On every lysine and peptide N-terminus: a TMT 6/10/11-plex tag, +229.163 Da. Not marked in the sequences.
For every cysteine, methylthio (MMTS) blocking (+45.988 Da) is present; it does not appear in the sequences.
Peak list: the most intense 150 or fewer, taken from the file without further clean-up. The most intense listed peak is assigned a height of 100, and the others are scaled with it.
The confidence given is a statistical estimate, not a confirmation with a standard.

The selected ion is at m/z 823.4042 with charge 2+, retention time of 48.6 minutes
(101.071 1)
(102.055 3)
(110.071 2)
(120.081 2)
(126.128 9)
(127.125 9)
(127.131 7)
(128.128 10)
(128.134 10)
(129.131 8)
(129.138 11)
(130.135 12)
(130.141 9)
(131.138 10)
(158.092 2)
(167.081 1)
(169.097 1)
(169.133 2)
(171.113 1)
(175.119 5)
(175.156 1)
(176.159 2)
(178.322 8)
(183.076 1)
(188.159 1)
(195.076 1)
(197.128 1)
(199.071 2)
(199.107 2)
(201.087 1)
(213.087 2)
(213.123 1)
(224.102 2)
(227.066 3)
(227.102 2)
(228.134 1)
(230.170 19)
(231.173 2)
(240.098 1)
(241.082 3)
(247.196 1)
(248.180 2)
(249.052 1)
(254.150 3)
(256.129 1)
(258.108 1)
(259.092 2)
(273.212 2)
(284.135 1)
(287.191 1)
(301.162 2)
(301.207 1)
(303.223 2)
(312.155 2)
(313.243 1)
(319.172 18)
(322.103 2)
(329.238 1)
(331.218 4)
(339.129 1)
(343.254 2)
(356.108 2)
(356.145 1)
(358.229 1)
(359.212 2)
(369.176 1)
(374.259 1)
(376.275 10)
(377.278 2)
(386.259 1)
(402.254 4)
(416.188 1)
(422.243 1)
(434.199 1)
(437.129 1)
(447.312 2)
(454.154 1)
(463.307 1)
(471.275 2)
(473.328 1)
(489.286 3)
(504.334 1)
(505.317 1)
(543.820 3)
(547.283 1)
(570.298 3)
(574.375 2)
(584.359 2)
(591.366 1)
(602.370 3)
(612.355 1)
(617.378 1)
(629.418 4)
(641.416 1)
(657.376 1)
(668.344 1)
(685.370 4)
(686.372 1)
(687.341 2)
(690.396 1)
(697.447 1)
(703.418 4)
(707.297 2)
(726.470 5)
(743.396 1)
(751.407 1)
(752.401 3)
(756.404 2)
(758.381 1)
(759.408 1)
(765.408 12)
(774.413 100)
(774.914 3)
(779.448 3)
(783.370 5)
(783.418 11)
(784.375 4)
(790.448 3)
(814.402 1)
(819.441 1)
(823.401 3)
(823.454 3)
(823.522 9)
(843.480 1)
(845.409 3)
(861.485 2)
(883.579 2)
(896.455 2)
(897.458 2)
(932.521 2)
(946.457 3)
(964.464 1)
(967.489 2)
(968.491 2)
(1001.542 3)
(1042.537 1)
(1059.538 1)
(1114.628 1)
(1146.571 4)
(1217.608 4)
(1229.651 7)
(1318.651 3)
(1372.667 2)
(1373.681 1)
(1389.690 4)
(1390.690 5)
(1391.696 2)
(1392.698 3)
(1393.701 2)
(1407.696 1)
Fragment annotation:
* 175.119 = y1
* 319.172 = y3
* 434.199 = y4
* 547.283 = y5
* 331.218 = b1
* 402.254 = b2
* 489.286 = b3
* 602.370 = b4
* 703.418 = b5
* 790.448 = b6
* 861.485 = b7
* 932.521 = b8
* 158.092 = y1-NH3
* 301.162 = y3-H2O
* 416.188 = y4-H2O
* 687.341 = y7-H3PO4
* 758.381 = y8-H3PO4
* 845.409 = y9-H3PO4
* 946.457 = y10-H3PO4
* 1059.538 = y11-H3PO4
* 1146.571 = y12-H3PO4
* 1217.608 = y13-H3PO4
* 471.275 = b3-H2O
* 584.359 = b4-H2O
* 843.480 = b7-H2O
* 1001.542 = b9-H3PO4
* 1114.628 = b10-H3PO4
* 1229.651 = b11-H3PO4
* 303.223 = a1
* 374.259 = a2
* 574.375 = a4
* 774.413 = precursor-H3PO4²⁺
* 814.402 = precursor-H2O²⁺
* 823.401 = precursor²⁺
* 230.170 = intact tag
* 126.128 = reporter
* 127.125 = reporter
* 127.131 = reporter
* 128.128 = reporter
* 128.134 = reporter
* 129.131 = reporter
* 129.138 = reporter
* 130.135 = reporter
* 130.141 = reporter
* 131.138 = reporter
* 231.173 = intact tag 13C
* 774.914 = precursor-H3PO4²⁺ 13C
Possible identities:
1) TASLTSAAS[Phospho]IDGSR, very high, 99%
PTMs: phosphorylation on S9; Formula: C61[13C]4H114N18[15N]O28P; Monoisotopic mass: 1644.7923 Da; Precursor error: +0.9 ppm; Intensity explained: 59%; Bonds covered: 12 of 13; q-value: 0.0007; From protein: Protein NDRG2 (Ndrg2, Q9QYG0); Position in protein: 330-343; Protein's organism: Mus musculus; Order taken from the database: G12-S13

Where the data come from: The sample comes from Mus musculus. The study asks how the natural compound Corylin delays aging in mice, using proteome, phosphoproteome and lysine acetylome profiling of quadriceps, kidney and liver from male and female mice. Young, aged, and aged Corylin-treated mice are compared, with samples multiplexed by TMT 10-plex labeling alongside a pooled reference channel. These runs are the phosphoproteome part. The sample: strain: C57BL/6J; material: quadriceps muscle; extract: TiO2 phosphopeptide enrichment (acetyl-lysine flow-through); sex: female; mixed groups: young, aged, aged + Corylin, pooled reference. Proteolysis was carried out with trypsin. Data were collected on Orbitrap Fusion Lumos.